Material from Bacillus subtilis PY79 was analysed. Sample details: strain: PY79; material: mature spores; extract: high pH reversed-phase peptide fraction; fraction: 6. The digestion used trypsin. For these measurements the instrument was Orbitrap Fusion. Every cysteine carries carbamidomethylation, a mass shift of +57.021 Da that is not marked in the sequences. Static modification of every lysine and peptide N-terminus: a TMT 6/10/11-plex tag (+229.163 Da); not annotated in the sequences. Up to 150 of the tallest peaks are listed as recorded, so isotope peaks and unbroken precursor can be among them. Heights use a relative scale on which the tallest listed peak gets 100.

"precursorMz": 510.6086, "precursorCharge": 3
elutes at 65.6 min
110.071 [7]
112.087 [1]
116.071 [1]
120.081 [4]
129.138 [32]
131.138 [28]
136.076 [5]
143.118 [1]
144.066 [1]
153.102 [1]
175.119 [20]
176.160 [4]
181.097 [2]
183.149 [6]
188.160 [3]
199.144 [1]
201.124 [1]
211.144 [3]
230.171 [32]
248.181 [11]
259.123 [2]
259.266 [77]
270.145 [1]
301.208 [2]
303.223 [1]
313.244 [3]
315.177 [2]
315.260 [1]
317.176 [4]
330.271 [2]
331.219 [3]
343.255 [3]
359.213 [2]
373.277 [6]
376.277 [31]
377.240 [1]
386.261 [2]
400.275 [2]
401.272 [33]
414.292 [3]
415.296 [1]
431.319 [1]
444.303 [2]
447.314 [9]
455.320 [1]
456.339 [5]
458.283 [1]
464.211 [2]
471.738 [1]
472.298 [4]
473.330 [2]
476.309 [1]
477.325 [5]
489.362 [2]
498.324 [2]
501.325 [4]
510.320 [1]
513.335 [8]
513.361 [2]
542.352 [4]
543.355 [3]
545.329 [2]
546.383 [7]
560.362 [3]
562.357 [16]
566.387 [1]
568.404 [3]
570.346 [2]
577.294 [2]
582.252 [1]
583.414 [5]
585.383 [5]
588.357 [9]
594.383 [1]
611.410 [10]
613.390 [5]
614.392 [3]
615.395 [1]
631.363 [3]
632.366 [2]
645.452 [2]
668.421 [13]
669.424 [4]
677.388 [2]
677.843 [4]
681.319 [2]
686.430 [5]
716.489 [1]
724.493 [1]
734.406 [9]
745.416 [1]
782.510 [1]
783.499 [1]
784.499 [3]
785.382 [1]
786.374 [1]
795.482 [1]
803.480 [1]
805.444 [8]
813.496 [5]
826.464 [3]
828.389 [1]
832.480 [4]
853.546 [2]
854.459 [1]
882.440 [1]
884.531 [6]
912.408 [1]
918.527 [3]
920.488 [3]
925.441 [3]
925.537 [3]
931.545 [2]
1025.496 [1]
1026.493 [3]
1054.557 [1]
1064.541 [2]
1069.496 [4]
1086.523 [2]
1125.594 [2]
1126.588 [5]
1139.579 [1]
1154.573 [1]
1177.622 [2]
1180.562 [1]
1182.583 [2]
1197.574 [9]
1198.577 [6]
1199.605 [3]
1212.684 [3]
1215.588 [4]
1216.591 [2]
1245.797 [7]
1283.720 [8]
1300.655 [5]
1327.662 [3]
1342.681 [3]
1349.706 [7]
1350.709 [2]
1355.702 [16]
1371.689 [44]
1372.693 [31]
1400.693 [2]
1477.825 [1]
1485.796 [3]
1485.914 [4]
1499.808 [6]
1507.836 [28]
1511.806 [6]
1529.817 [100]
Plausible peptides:
#1 TLGSPFVLSSDR, carrying a sodium ion in place of a proton (+21.982 Da) at an undetermined site (0.40)
#2 something else (0.60)
Peaks accounted for:
- 112.087: imm R-NH3
- 120.081: imm F
- 129.138: reporter ion
- 131.138: reporter ion
- 175.119: y1
- 230.171: intact tag
- 303.223: a1
- 331.219: b1
- 444.303: b2
- 471.738: y8^2+
- 473.330: a3
- 501.325: b3
- 560.362: a4
- 570.346: b4-H2O
- 582.252: y5-NH3
- 588.357: b4
- 681.319: y6-NH3
- 828.389: y7-NH3
- 832.480: b6
- 925.441: y8-NH3
- 931.545: b7
- 1069.496: y10-NH3
- 1086.523: y10
- 1182.583: y11-NH3
- 1199.605: y11
- 1355.702: b11
- 1529.817: parent